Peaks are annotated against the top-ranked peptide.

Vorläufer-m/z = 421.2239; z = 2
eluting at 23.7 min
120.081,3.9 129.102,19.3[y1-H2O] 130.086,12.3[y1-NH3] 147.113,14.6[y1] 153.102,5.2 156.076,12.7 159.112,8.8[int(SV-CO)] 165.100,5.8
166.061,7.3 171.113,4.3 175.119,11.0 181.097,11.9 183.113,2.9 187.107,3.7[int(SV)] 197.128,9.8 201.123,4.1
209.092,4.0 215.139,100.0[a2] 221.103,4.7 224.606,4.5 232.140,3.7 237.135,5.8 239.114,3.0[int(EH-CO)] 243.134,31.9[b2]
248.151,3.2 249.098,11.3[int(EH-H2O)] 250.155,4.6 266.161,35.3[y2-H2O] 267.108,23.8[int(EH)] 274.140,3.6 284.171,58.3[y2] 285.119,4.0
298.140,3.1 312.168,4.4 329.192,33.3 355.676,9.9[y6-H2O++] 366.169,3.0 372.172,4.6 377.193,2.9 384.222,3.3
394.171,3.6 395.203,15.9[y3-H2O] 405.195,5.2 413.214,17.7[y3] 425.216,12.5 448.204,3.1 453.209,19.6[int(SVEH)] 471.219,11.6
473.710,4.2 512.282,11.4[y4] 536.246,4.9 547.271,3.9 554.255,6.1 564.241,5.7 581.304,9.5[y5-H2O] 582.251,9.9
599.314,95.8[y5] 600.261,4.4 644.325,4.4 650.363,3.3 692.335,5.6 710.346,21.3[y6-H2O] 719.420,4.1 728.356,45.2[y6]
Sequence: LESVEHK (confidence 99%)
Molecular formula: C36H60N10O13; Monoisotopic mass: 840.4341 Da; Bonds covered: 6 of 6; Termini: one end was not made by the enzyme

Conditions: The sample under study is from Marchantia polymorpha. Proteins were proteolysed with trypsin. Spectra were acquired by HCD fragmentation; the instrument was Orbitrap Exploris 480.